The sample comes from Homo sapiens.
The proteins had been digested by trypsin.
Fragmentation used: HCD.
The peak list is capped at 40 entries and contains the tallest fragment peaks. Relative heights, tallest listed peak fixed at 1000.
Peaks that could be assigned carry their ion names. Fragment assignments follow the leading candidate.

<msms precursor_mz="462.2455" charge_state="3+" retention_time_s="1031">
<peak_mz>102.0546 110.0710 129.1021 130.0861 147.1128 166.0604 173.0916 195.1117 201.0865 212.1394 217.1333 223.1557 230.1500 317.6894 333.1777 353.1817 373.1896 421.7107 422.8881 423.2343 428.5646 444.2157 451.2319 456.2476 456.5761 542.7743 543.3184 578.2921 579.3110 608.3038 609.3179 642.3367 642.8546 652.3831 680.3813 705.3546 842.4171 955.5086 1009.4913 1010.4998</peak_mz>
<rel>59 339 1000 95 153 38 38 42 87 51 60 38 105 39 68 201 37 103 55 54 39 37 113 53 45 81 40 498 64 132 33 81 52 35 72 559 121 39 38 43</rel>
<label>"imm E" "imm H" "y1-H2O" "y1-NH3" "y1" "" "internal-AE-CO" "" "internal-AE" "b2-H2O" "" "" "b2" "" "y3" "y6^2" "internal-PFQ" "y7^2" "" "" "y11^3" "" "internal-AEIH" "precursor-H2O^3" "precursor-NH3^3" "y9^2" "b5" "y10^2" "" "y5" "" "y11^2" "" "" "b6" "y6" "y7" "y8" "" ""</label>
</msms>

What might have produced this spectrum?
- TKAEIHPFQGEK (confidence 99%)